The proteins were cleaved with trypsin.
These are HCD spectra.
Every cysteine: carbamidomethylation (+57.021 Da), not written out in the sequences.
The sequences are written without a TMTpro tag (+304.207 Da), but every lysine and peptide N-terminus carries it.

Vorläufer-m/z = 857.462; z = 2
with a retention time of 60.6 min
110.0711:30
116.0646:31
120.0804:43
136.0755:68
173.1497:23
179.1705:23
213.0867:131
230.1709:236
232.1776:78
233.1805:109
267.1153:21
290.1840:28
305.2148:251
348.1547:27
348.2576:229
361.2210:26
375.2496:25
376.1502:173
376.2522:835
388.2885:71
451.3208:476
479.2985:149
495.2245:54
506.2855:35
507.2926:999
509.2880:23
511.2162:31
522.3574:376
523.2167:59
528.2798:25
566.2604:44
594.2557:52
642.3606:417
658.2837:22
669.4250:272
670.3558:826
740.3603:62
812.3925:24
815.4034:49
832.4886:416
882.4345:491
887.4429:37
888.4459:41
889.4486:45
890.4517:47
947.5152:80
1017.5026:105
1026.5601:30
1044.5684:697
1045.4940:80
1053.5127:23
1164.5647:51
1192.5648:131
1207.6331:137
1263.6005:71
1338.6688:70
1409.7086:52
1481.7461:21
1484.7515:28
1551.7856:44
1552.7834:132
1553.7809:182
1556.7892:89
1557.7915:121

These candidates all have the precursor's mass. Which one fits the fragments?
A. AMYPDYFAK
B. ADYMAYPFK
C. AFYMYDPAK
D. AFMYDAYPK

A fits best. Per candidate, the matched b and y ions number 15 for A, 4 for B, 6 for C and 4 for D.

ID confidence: 99%
Marked peaks:
* 120.0804 = immonium F
* 136.0755 = immonium Y
* 213.0867 = internal-PD
* 305.2148 = intact tag
* 348.2576 = a1
* 376.1502 = internal-YPD
* 376.2522 = b1
* 451.3208 = y1
* 479.2985 = a2
* 507.2926 = b2
* 522.3574 = y2
* 523.2167 = internal-PDYF
* 594.2557 = internal-PDYFA
* 642.3606 = a3
* 669.4250 = y3
* 670.3558 = b3
* 832.4886 = y4
* 882.4345 = b5
* 947.5152 = y5
* 1017.5026 = a6
* 1026.5601 = y6-H2O
* 1044.5684 = y6
* 1045.4940 = b6
* 1164.5647 = a7
* 1192.5648 = b7
* 1207.6331 = y7
* 1263.6005 = b8
* 1338.6688 = y8